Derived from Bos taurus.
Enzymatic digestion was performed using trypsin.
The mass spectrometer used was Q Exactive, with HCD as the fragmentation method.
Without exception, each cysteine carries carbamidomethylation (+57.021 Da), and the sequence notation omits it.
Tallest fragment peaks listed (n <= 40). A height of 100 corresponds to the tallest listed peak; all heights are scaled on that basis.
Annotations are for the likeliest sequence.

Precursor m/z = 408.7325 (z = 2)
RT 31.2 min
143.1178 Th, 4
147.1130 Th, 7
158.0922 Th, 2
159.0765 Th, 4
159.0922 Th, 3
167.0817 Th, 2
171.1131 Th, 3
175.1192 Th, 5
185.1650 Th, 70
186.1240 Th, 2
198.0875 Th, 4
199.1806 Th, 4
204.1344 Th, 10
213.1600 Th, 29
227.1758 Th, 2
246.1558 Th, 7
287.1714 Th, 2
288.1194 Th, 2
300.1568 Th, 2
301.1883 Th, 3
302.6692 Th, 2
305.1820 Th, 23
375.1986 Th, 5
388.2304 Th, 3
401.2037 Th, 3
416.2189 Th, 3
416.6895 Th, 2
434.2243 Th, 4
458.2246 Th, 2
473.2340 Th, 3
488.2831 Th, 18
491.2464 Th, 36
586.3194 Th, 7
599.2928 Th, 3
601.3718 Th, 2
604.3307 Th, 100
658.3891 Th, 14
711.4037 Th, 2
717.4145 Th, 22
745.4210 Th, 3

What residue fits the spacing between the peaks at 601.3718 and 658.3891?
It works out to 57.0173, which fits glycine (G) (residue mass 57.0215).

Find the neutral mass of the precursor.
Subtract 1.00728 from the m/z and multiply the result by 2: 815.450 Da.

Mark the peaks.
158.0922 is y1-NH3+ | 159.0765 is b2+ | 175.1192 is y1+ | 198.0875 is b3-H2O+ | 246.1558 is y2+ | 301.1883 is y5++ | 375.1986 is y3+ | 488.2831 is y4+ | 601.3718 is y5+ | 658.3891 is y6+ | 745.4210 is y7+

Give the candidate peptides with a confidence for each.
ASGILEAR - confident, 99%

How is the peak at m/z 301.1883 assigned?
m/z 301.1883 corresponds to y5++, i.e. the last 5 residues (ILEAR), charge 2+.

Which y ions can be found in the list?
y1, y2, y3, y4, y5, y6 and y7.

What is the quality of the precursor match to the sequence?
With a calculated m/z of 408.7323, the error comes to +0.4 ppm.

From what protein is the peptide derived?
Choline transporter-like protein 2 (SLC44A2, A5D7H3), residues 211 to 218.